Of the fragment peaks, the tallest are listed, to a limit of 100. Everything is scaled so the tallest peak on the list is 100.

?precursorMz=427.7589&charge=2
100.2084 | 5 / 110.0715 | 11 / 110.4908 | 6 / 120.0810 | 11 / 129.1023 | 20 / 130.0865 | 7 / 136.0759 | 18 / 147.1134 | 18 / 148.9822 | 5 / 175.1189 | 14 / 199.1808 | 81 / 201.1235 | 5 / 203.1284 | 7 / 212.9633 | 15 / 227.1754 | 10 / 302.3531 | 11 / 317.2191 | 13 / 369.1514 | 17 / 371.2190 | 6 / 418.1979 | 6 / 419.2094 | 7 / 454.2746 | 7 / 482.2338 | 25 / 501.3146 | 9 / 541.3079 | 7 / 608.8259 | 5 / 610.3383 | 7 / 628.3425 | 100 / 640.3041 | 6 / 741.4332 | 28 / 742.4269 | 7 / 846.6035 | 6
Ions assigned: 628.3425 y6; 199.1808 a2; 741.4332 y7; 129.1023 y1-H2O; 147.1134 y1; 369.1514 int SSHG; 317.2191 y3; 110.0715 immonium H; 227.1754 b2; 610.3383 y6-H2O; 130.0865 y1-NH3; 454.2746 y4; 541.3079 y5; 371.2190 y7²⁺; 201.1235 int LS
Peptide call: LLSSHGIK
Conf.: high, 99%
Modified residues: none
Calculated mass: 853.5022 Da
Cleavages seen: 6 of 7
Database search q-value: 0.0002
Source protein: Mitochondrial inner membrane protein OXA1 (OXA1, P39952)
Location: 190-197
Species: Saccharomyces cerevisiae
Order taken from the database: G6-I7

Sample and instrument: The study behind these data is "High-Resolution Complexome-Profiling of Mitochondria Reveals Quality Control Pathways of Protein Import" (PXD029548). The sample was prepared from Saccharomyces cerevisiae. The sample: material: isolated mitochondria; extract: digitonin-solubilised protein complexes, blue native gel slice; fraction: gel slice 113. The peptides come from proteins digested with trypsin. These spectra were measured on Orbitrap Exploris 480.